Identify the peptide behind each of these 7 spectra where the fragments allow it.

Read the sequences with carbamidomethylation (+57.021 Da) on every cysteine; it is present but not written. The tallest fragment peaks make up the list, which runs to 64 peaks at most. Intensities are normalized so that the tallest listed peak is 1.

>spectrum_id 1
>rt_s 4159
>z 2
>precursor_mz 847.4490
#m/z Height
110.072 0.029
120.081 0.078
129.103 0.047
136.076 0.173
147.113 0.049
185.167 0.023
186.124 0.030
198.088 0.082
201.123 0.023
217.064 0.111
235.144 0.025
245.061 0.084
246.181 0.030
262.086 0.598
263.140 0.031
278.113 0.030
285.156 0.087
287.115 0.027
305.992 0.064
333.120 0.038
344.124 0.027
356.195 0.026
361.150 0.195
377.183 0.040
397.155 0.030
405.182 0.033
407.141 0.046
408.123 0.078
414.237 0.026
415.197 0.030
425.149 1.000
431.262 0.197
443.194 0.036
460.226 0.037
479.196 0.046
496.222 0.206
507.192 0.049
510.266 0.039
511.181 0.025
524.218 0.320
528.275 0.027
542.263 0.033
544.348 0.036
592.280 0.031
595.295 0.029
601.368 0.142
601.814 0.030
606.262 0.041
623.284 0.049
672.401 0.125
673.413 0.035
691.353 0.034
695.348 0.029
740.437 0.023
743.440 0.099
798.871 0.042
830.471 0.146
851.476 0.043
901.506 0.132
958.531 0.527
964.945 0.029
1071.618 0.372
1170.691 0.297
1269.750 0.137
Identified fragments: [(147.113, "y1"), (246.181, "y2"), (431.262, "y4"), (544.348, "y5"), (601.368, "y6"), (672.401, "y7"), (743.440, "y8"), (830.471, "y9"), (901.506, "y10"), (958.531, "y11"), (1071.618, "y12"), (1170.691, "y13"), (1269.750, "y14"), (262.086, "b2"), (425.149, "b3"), (524.218, "b4"), (623.284, "b5"), (129.103, "y1-H2O"), (414.237, "y4-NH3"), (198.088, "b2-CH4SO"), (245.061, "b2-NH3"), (361.150, "b3-CH4SO"), (407.141, "b3-H2O"), (408.123, "b3-NH3"), (507.192, "b4-NH3"), (606.262, "b5-NH3"), (397.155, "a3"), (496.222, "a4"), (595.295, "a5"), (235.144, "internal YV-CO"), (263.140, "internal YV"), (278.113, "internal NY"), (285.156, "internal GIN"), (356.195, "internal AGIN"), (377.183, "internal NYV"), (136.076, "immonium Y")]
Proposed peptide: M[Oxidation]NYVVLGASAAGINAVK
Confidence: confident, 99%
Observed mass: 1692.883 Da

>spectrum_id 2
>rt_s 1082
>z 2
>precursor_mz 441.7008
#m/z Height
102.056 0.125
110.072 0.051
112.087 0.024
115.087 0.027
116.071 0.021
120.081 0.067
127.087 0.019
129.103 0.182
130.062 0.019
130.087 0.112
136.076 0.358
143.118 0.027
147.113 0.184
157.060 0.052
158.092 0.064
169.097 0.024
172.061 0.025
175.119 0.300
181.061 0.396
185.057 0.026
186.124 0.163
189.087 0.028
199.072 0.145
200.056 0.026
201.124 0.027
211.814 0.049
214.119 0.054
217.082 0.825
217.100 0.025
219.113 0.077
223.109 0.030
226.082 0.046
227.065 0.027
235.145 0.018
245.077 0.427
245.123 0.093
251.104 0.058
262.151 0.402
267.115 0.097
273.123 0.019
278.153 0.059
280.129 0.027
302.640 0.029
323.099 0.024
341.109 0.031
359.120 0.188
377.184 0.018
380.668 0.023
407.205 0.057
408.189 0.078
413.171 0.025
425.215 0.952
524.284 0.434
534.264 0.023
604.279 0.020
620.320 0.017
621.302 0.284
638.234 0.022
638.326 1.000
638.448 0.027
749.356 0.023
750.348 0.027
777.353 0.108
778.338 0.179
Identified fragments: [(175.119, "y1"), (262.151, "y2"), (425.215, "y3"), (524.284, "y4"), (638.326, "y5"), (245.077, "b2"), (359.120, "b3"), (158.092, "y1-NH3"), (245.123, "y2-NH3"), (407.205, "y3-H2O"), (408.189, "y3-NH3"), (620.320, "y5-H2O"), (621.302, "y5-NH3"), (749.356, "y6-H2O"), (750.348, "y6-NH3"), (227.065, "b2-H2O"), (341.109, "b3-H2O"), (217.082, "a2"), (186.124, "internal NV-CO"), (214.119, "internal NV"), (223.109, "internal YS-CO"), (251.104, "internal YS"), (377.184, "internal NVY"), (102.056, "immonium E"), (112.087, "immonium R-NH3"), (136.076, "immonium Y")]
Proposed peptide: DENVYSR
Confidence: confident, 99%
Observed mass: 881.387 Da

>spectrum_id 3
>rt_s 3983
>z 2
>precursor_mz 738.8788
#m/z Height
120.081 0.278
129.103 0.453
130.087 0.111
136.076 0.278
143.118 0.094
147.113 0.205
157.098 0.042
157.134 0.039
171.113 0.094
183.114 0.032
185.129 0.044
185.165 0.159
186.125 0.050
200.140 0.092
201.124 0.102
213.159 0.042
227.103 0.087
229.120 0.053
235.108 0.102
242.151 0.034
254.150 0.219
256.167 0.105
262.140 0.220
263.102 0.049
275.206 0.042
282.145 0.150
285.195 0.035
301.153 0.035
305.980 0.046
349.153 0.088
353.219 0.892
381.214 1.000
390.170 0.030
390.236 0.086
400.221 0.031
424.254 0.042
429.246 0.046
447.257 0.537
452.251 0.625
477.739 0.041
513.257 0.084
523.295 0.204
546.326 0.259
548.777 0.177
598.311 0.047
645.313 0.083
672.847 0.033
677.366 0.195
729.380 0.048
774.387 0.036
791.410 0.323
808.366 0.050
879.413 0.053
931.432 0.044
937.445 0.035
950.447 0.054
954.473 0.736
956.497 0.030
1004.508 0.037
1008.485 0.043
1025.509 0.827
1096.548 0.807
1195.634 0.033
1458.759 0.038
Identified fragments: [(147.113, "y1"), (262.140, "y2"), (390.236, "y3"), (447.257, "y4"), (546.326, "y5"), (677.366, "y6"), (791.410, "y7"), (954.473, "y8"), (477.739, "y8++"), (1025.509, "y9"), (513.257, "y9++"), (1096.548, "y10"), (548.777, "y10++"), (598.311, "y11++"), (282.145, "b3"), (381.214, "b4"), (452.251, "b5"), (931.432, "b9"), (129.103, "y1-H2O"), (130.087, "y1-NH3"), (429.246, "y4-H2O"), (774.387, "y7-NH3"), (937.445, "y8-NH3"), (1008.485, "y9-NH3"), (254.150, "a3"), (353.219, "a4"), (424.254, "a5"), (143.118, "internal GI-CO"), (157.098, "internal VG"), (171.113, "internal GI"), (185.165, "internal IV-CO"), (186.125, "internal GK"), (213.159, "internal IV"), (235.108, "internal AY"), (242.151, "internal VAA"), (285.195, "internal VGK"), (301.153, "internal GKD"), (349.153, "internal AYN"), (400.221, "internal VGKD"), (136.076, "immonium Y")]
Proposed peptide: [Gln->pyro-Glu]-QGIVAAYNMVGKDK
Confidence: confident, 99%
Observed mass: 1475.743 Da

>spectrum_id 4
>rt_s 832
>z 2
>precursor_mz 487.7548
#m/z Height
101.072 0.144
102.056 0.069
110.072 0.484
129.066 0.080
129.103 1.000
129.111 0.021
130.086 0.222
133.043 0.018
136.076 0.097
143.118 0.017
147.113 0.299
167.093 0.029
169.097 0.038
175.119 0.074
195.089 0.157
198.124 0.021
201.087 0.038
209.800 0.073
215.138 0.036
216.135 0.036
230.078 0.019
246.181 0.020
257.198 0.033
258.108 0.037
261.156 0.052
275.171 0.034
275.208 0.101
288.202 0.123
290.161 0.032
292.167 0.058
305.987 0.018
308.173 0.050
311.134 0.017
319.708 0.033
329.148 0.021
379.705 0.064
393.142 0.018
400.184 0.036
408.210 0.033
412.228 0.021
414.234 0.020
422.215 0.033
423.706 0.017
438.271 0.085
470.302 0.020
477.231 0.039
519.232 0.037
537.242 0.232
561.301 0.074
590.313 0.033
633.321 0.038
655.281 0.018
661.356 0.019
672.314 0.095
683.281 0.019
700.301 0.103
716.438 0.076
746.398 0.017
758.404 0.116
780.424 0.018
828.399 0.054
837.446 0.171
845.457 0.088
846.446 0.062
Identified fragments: [(147.113, "y1"), (275.208, "y2"), (438.271, "y3"), (780.424, "y6"), (837.446, "y7"), (195.089, "b2"), (308.173, "b3"), (422.215, "b4"), (537.242, "b5"), (700.301, "b6"), (828.399, "b7"), (129.103, "y1-H2O"), (130.086, "y1-NH3"), (257.198, "y2-H2O"), (290.161, "b3-H2O"), (519.232, "b5-H2O"), (683.281, "b6-NH3"), (167.093, "a2"), (672.314, "a6"), (230.078, "internal ND"), (292.167, "internal YK"), (393.142, "internal NDY"), (400.184, "internal GIND"), (110.072, "immonium H"), (136.076, "immonium Y")]
Proposed peptide: HGINDYKK
Confidence: tentative, 50%
Alternative assignments: HGLNDYKK [tentative, 50%]
Leucine and isoleucine cannot be told apart here.
Observed mass: 973.495 Da

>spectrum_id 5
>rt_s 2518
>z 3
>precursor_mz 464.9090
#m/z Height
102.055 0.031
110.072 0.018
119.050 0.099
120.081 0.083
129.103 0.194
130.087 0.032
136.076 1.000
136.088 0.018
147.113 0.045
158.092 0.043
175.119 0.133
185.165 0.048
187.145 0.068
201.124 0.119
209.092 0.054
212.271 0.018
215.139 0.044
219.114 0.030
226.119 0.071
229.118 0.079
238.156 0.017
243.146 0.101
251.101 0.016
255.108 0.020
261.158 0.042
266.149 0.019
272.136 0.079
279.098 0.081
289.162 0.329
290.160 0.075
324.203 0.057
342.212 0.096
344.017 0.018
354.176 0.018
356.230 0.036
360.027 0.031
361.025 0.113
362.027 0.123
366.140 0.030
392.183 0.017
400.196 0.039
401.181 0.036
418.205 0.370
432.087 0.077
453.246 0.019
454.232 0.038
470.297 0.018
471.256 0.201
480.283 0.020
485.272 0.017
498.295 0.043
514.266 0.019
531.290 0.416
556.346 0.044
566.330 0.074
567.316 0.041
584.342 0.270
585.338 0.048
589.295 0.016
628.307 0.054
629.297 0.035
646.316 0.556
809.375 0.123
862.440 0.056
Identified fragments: [(175.119, "y1"), (289.162, "y2"), (418.205, "y3"), (531.290, "y4"), (266.149, "y4++"), (646.316, "y5"), (809.375, "y6"), (243.146, "b2"), (342.212, "b3"), (471.256, "b4"), (584.342, "b5"), (862.440, "b7"), (158.092, "y1-NH3"), (272.136, "y2-NH3"), (400.196, "y3-H2O"), (401.181, "y3-NH3"), (514.266, "y4-NH3"), (628.307, "y5-H2O"), (629.297, "y5-NH3"), (226.119, "b2-NH3"), (324.203, "b3-H2O"), (453.246, "b4-H2O"), (454.232, "b4-NH3"), (566.330, "b5-H2O"), (567.316, "b5-NH3"), (556.346, "a5"), (201.124, "internal VE-CO"), (229.118, "internal VE"), (251.101, "internal YD-CO"), (279.098, "internal YD"), (392.183, "internal IYD"), (470.297, "internal KVEI"), (102.055, "immonium E"), (136.076, "immonium Y")]
Proposed peptide: NKVEIYDLENR
Confidence: confident, 99%
Observed mass: 1391.705 Da

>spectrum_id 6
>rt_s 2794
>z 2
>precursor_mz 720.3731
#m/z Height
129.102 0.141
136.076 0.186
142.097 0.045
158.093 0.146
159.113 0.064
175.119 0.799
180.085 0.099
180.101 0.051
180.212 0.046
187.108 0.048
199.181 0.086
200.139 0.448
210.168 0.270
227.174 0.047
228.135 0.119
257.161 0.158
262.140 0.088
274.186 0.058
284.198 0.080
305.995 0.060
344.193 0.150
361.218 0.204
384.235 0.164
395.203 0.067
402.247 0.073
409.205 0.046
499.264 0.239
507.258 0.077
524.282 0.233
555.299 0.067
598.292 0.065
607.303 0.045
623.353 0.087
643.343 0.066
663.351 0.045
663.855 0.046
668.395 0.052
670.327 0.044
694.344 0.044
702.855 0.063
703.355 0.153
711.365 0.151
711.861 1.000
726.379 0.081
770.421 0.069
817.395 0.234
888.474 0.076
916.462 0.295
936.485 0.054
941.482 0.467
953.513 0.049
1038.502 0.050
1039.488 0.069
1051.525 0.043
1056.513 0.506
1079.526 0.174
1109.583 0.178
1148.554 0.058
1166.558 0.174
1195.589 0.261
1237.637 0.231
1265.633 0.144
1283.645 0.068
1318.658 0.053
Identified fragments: [(175.119, "y1"), (274.186, "y2"), (361.218, "y3"), (524.282, "y4"), (623.353, "y5"), (770.421, "y6"), (941.482, "y8"), (1056.513, "y9"), (663.351, "y11++"), (228.135, "b2"), (384.235, "b3"), (499.264, "b4"), (670.327, "b6"), (817.395, "b7"), (409.205, "b7++"), (916.462, "b8"), (1079.526, "b9"), (1166.558, "b10"), (1265.633, "b11"), (158.093, "y1-NH3"), (257.161, "y2-NH3"), (344.193, "y3-NH3"), (507.258, "y4-NH3"), (1038.502, "y9-H2O"), (1039.488, "y9-NH3"), (1195.589, "y10-NH3"), (598.292, "y10-NH3++"), (1148.554, "b10-H2O"), (200.139, "a2"), (888.474, "a8"), (1051.525, "a9"), (1237.637, "a11"), (711.365, "p-H2O++"), (711.861, "p-NH3++"), (159.113, "internal SV-CO"), (187.108, "internal SV"), (136.076, "immonium Y"), (663.855, "y11++ iso1")]
Proposed peptide: NLRDGNFVYSVR
Confidence: confident, 99%
Observed mass: 1438.732 Da

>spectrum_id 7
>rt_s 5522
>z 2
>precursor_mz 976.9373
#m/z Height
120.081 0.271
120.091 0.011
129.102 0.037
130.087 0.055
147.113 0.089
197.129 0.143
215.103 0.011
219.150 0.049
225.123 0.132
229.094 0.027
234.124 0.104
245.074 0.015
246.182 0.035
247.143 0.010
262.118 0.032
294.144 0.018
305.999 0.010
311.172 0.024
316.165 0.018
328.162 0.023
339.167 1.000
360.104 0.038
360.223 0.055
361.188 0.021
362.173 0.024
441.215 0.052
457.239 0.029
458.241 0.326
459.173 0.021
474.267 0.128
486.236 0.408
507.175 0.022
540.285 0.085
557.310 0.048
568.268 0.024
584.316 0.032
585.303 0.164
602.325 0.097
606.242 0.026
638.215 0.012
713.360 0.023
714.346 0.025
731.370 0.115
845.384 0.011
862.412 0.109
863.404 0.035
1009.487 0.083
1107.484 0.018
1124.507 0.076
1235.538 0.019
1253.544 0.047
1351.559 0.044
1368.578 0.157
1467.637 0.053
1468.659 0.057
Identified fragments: [(147.113, "y1"), (246.182, "y2"), (360.223, "y3"), (474.267, "y4"), (602.325, "y5"), (731.370, "y6"), (862.412, "y7"), (1009.487, "y8"), (1124.507, "y9"), (1253.544, "y10"), (1368.578, "y11"), (1467.637, "y12"), (225.123, "b2"), (339.167, "b3"), (486.236, "b4"), (585.303, "b5"), (1351.559, "b11"), (129.102, "y1-H2O"), (130.087, "y1-NH3"), (457.239, "y4-NH3"), (713.360, "y6-H2O"), (714.346, "y6-NH3"), (845.384, "y7-NH3"), (1107.484, "y9-NH3"), (1235.538, "y10-H2O"), (197.129, "a2"), (311.172, "a3"), (458.241, "a4"), (557.310, "a5"), (215.103, "internal VD"), (219.150, "internal FV-CO"), (229.094, "internal NN"), (234.124, "internal NF-CO"), (247.143, "internal FV"), (262.118, "internal NF"), (328.162, "internal NNV"), (360.104, "internal DED"), (361.188, "internal NFV"), (362.173, "internal FVD"), (459.173, "internal VDED"), (507.175, "internal DEDF"), (120.081, "immonium F")]
Proposed peptide: [Gln->pyro-Glu]-QINFVDEDFMEQNNVK
Confidence: confident, 99%
Observed mass: 1951.860 Da

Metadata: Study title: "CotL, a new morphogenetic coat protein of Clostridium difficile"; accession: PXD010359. This sample is of Clostridioides difficile 630 origin. Sample details: strain: 630; material: spores; extract: total spore proteins, urea 8 M. For digestion, trypsin was used. Fragmentation: HCD; instrument: Q Exactive HF.